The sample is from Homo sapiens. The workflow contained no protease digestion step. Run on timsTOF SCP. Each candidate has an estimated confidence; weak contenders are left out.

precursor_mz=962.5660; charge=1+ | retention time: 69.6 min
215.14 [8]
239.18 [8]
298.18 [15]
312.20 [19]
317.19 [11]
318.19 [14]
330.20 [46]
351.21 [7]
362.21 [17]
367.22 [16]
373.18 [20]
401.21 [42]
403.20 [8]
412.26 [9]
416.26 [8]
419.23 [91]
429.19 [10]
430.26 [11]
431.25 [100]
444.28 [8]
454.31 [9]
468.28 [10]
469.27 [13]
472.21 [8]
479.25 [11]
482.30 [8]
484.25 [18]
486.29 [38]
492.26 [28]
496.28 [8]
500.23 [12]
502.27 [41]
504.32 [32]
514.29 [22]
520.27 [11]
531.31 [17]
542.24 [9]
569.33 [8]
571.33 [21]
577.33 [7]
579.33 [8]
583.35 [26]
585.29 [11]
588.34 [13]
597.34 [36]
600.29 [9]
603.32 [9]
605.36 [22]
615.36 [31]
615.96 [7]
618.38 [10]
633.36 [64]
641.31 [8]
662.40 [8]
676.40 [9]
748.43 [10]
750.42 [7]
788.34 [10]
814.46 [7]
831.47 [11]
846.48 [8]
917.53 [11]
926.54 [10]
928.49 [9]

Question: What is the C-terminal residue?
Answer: L/I = leucine or isoleucine.

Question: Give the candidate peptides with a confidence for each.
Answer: TLFGLTPTL
Confidence: 99%

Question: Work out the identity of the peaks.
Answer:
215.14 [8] b2
239.18 [8] unknown
298.18 [15] unknown
312.20 [19] y3-H2O
317.19 [11] unknown
318.19 [14] internal LFG
330.20 [46] y3
351.21 [7] unknown
362.21 [17] b3
367.22 [16] unknown
373.18 [20] unknown
401.21 [42] b4-H2O
403.20 [8] unknown
412.26 [9] unknown
416.26 [8] unknown
419.23 [91] b4
429.19 [10] unknown
430.26 [11] unknown
431.25 [100] y4
444.28 [8] unknown
454.31 [9] unknown
468.28 [10] unknown
469.27 [13] unknown
472.21 [8] unknown
479.25 [11] unknown
482.30 [8] unknown
484.25 [18] unknown
486.29 [38] unknown
492.26 [28] unknown
496.28 [8] unknown
500.23 [12] unknown
502.27 [41] unknown
504.32 [32] unknown
514.29 [22] b5-H2O
520.27 [11] unknown
531.31 [17] unknown
542.24 [9] unknown
569.33 [8] unknown
571.33 [21] unknown
577.33 [7] unknown
579.33 [8] unknown
583.35 [26] y6-H2O
585.29 [11] unknown
588.34 [13] unknown
597.34 [36] unknown
600.29 [9] unknown
603.32 [9] unknown
605.36 [22] a6
615.36 [31] b6-H2O
615.96 [7] unknown
618.38 [10] unknown
633.36 [64] b6
641.31 [8] unknown
662.40 [8] unknown
676.40 [9] unknown
748.43 [10] y7
750.42 [7] unknown
788.34 [10] unknown
814.46 [7] unknown
831.47 [11] b8
846.48 [8] unknown
917.53 [11] unknown
926.54 [10] unknown
928.49 [9] unknown

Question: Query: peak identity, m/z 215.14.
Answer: What appears at m/z 215.14 is b2, namely the first 2 residues (TL), charge 1+.

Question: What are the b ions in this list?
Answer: b2, b3, b4, b6 and b8.